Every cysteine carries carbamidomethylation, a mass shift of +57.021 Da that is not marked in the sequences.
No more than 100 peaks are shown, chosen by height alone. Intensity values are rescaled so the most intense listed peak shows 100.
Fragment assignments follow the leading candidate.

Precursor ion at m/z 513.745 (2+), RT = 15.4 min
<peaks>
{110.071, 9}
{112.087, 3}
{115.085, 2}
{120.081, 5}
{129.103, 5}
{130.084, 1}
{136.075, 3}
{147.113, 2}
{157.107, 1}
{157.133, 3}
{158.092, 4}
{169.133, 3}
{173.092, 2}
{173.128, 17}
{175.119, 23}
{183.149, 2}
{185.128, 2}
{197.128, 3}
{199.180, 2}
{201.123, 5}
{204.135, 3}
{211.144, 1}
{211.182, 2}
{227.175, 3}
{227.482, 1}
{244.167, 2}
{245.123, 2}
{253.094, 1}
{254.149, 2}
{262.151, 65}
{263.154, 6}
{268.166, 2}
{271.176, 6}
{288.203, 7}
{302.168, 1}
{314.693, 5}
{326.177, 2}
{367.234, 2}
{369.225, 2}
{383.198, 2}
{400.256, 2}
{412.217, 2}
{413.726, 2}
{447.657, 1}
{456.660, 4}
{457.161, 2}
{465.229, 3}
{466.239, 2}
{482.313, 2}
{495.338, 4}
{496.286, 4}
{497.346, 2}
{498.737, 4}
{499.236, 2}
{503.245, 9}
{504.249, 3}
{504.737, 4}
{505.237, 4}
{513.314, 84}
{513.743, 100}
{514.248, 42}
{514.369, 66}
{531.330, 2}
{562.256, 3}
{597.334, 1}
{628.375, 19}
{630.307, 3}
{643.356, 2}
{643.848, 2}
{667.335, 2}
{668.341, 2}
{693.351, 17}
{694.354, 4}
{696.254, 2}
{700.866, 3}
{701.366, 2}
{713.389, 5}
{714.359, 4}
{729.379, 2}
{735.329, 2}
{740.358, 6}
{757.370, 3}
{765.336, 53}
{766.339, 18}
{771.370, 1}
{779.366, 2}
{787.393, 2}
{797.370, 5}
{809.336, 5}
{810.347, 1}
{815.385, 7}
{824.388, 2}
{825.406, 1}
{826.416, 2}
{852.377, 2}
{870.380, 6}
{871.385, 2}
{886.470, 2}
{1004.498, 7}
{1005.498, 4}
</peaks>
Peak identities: 175.119 [y1] | 262.151 [y2] | 505.237 [y4] | 562.256 [y5] | 201.123 [b2] | 465.229 [b4] | 765.336 [b7] | 852.377 [b8] | 157.107 [y1-18] | 158.092 [y1-17] | 245.123 [y2-17] | 696.254 [y6-17] | 809.336 [y7-17] | 173.128 [a2] | 504.737 [parent-18^2+] | 513.743 [parent^2+] | 199.180 [internal LL-28] | 227.175 [internal LL] | 112.087 [imm R-17] | 263.154 [y2 iso1] | 514.248 [parent^2+ iso1] | 766.339 [b7 iso1] | 810.347 [y7-17 iso1]
ID: SLLEGQDSR and a sodium ion in place of a proton (+21.982 Da), position not fixed by the fragments (90%)
Protein: KRT15 protein (KRT15, Q17QL7); Residues: 406-414; Measured neutral mass: 1025.475 Da

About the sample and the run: The sample analysed here came from Bos taurus. For digestion, trypsin was used. These are HCD spectra acquired on Q Exactive HF.